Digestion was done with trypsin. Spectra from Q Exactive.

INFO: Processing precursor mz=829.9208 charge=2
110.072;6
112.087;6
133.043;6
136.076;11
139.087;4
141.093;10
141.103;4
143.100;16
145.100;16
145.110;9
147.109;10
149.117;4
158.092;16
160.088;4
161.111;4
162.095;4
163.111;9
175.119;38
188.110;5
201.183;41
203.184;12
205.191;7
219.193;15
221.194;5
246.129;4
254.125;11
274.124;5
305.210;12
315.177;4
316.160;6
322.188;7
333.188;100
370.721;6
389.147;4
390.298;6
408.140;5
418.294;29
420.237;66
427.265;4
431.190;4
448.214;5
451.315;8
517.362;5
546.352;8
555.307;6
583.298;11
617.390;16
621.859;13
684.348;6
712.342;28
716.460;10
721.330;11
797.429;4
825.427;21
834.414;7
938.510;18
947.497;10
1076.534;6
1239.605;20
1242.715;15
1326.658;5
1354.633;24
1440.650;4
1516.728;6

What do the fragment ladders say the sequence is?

Precursor record: m/z 829.9208 | charge 2+ | neutral mass 1657.827 Da.

Reading from the C-terminal end, the y series starts at water plus a proton (19.018):
y1 175.119: +156.101 = R
y3 333.188: +158.069 = a gap, perhaps A + S, or G + T
y4 448.214: +115.026 = D
y6 721.330: +273.116 = a gap, perhaps C(+57.02) + L/I, or S + W
y7 834.414: +113.084 = L/I
y8 947.497: +113.083 = L/I
y9 1076.534: +129.037 = E
y10 1239.605: +163.071 = Y
From the final y ion to the whole peptide (MH+): 419.23 = D with the terminal +304.21

The b ladder begins at 1.007 (a proton) and is read from the N-terminus:
b1 420.237: +419.230 = D with the terminal +304.21
b2 583.298: +163.061 = Y
b3 712.342: +129.044 = E
b4 825.427: +113.085 = L/I
b5 938.510: +113.083 = L/I
b? 1326.658: +388.148 = unidentified residues
From the last b ion up to MH+ less water: 314.17 = unidentified residues

So far the sequence reads [iTRAQ8plex]-DYELL[273.116]D[158.069]R, with masses in place of the unread parts. L stands for leucine or isoleucine, which have the same mass.

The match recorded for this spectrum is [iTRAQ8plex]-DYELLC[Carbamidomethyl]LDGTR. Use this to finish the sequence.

The gap of 273.116 is C[Carbamidomethyl]L, calculated 273.115.
The gap of 158.069 is GT, calculated 158.069.
Total: 1657.829 Da calculated, 1657.827 Da from the precursor.

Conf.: secure
Fragment ions:
112.087	Imm-R-17
133.043	Imm-C(cam)
136.076	Imm-Y
158.092	y1-17
175.119	y1
246.129	int LC[Carbamidomethyl]-28
274.124	int LC[Carbamidomethyl]
305.210	tag ion
315.177	y3-18
316.160	y3-17
333.188	y3
389.147	int C[Carbamidomethyl]LD
420.237	b1
431.190	y4-17
448.214	y4
555.307	a2
583.298	b2
684.348	a3
712.342	b3
721.330	y6
797.429	a4
825.427	b4
834.414	y7
938.510	b5
947.497	y8
1076.534	y9
1239.605	y10
1326.658	b8